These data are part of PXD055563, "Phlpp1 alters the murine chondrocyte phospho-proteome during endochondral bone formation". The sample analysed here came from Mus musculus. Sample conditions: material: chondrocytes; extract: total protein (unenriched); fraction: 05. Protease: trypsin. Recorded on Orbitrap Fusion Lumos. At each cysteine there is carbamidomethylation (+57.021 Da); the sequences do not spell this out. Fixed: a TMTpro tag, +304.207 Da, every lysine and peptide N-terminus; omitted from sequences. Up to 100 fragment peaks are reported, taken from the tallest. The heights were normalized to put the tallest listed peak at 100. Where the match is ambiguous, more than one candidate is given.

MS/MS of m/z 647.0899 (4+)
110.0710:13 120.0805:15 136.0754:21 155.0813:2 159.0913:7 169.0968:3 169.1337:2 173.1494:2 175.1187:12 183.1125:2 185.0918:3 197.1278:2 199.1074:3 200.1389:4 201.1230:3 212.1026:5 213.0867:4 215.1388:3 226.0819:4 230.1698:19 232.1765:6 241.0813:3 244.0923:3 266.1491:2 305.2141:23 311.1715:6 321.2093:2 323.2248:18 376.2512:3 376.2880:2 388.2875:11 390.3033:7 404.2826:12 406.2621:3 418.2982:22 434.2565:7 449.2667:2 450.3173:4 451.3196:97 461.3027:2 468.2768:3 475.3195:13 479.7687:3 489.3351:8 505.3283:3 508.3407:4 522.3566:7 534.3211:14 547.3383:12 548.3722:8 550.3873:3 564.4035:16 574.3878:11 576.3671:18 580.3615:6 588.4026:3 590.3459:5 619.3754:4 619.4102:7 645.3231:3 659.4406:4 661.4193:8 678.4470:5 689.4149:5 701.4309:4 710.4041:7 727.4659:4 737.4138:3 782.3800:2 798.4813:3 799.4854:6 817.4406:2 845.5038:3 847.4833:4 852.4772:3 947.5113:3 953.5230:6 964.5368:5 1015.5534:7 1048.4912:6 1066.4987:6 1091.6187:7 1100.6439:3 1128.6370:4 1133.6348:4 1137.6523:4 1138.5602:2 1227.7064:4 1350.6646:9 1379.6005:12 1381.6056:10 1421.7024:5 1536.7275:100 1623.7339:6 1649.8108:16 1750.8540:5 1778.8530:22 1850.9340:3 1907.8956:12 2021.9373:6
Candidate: LCMVRPCEADLEENIK
Chance of being right: 0.99
Elemental formula: C97[13C]14H187N25[15N]4O34S3; Monoisotopic mass: 2584.3308 Da; Observed mass: 2584.330 Da; Stretches of unproven order: C2-R5, P6-E8
Assigned peaks: y1 (451.3196) | y2 (564.4035) | y3 (678.4470) | b1 (418.2982) | b5 (964.5368) | b8 (1350.6646) | b9 (1421.7024) | b10 (1536.7275) | b11 (1649.8108) | b12 (1778.8530) | b13 (1907.8956) | b14 (2021.9373) | y3-NH3 (661.4193) | b5-NH3 (947.5113) | a1 (390.3033) | a12 (1750.8540) | cleaved tag (305.2141)